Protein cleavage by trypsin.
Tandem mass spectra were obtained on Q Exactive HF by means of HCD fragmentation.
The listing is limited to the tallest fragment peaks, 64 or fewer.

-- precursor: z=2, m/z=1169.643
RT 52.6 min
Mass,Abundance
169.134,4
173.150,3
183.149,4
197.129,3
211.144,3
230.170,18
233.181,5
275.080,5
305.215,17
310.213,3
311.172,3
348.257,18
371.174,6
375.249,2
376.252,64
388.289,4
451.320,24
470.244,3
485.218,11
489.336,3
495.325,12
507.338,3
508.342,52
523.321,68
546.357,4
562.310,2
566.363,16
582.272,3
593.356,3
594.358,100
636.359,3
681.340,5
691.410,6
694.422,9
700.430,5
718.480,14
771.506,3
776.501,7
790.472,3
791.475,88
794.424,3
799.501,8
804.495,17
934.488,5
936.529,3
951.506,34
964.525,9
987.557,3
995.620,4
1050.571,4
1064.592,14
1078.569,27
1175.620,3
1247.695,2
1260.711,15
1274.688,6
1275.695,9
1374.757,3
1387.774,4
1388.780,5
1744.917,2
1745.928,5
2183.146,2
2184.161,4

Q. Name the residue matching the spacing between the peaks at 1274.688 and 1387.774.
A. The spacing comes out at 113.086. That corresponds to leucine or isoleucine (L/I), residue mass 113.084.

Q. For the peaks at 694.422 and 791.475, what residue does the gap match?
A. The observed gap, 97.053, agrees with the residue mass of proline (P), 97.053.

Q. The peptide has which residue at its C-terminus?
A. K, that is, lysine.

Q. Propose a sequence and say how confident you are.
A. [TMTpro]-AFAPIC[Carbamidomethyl]NPVLC[Carbamidomethyl]PWGK[TMTpro]
Reliability: near certain

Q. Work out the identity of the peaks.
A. {"int PV-CO": 169.134, "int PI-CO": 183.149, "int PV": 197.129, "int PI": 211.144, "int C[Carbamidomethyl]N": 275.080, "whole tag": 305.215, "int PVL": 310.213, "int NPV": 311.172, "a1": 348.257, "int PIC[Carbamidomethyl]": 371.174, "b1": 376.252, "y1": 451.320, "int PVLC[Carbamidomethyl]": 470.244, "int PIC[Carbamidomethyl]N": 485.218, "a2": 495.325, "y2": 508.342, "b2": 523.321, "a3": 566.363, "int PIC[Carbamidomethyl]NP": 582.272, "b3": 594.358, "int PIC[Carbamidomethyl]NPV": 681.340, "b4": 691.410, "y3": 694.422, "a5": 776.501, "y4": 791.475, "b5": 804.495, "a6": 936.529, "y5": 951.506, "b6": 964.525, "a7": 1050.571, "y6": 1064.592, "b7": 1078.569, "b8": 1175.620, "y8": 1260.711, "b9": 1274.688, "b9 M+1": 1275.695, "y9": 1374.757, "b10": 1387.774, "b10 M+1": 1388.780, "y12": 1744.917, "y12 M+1": 1745.928}

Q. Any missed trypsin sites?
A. No missed cleavages.